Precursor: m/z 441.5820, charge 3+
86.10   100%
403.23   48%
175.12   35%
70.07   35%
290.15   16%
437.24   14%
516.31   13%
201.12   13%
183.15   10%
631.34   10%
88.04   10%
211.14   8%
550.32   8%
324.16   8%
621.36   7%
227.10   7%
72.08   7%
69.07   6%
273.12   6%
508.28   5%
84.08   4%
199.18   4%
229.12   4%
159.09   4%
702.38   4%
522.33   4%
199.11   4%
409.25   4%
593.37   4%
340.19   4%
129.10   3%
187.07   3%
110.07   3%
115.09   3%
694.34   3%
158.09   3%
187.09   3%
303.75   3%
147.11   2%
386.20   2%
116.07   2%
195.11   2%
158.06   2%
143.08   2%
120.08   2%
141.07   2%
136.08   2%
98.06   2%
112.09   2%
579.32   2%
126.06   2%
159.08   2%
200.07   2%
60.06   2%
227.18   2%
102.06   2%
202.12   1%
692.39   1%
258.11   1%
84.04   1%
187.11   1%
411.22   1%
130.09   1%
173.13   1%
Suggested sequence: LPPELAADIIDR
Match confidence: 0.99
Chemical formula: C59H99N15O19
Theoretical neutral mass: 1321.7242 Da
Mass error: +0.0 ppm
Share of listed intensity explained: 87%
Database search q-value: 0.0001
Taxon: Fructobacillus tropaeoli
Order not shown by the fragments: L1-P2
Interpreted peaks: immonium L/I at 86.10, y3 at 403.23, y1 at 175.12, immonium P at 70.07, y2 at 290.15, b4 at 437.24, y4 at 516.31, int. DI-CO at 201.12, a2 at 183.15, y5 at 631.34, immonium D at 88.04, b2 at 211.14, b5 at 550.32, int. PPE at 324.16, b6 at 621.36, int. PE at 227.10, y2-NH3 at 273.12, y9^2 at 508.28, int. II-CO at 199.18, int. DI at 229.12, y6 at 702.38, a5 at 522.33, int. PE-CO at 199.11, a4 at 409.25, a6 at 593.37, int. PEL at 340.19, int. AD at 187.07, int. AA-CO at 115.09, y1-NH3 at 158.09, y3-NH3 at 386.20, int. PP at 195.11, int. AA at 143.08, immonium R-NH3 at 112.09, int. PPELAA at 579.32, int. AD-CO at 159.08, int. II at 227.18, immonium E at 102.06, int. DI-CO isotope at 202.12, b7 at 692.39, int. AAD at 258.11, immonium E-H2O at 84.04, int. PELA at 411.22

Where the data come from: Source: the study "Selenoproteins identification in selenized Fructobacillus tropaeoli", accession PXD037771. Sample from Fructobacillus tropaeoli. Sample details: strain: CRL 2034; material: cell-free extract; medium: MRSf; time: 24 h growth; extract: size-exclusion chromatography selenium peak fraction, trypsin digest. The digesting enzyme was trypsin. MS instrument: Q Exactive HF | fragmentation: HCD.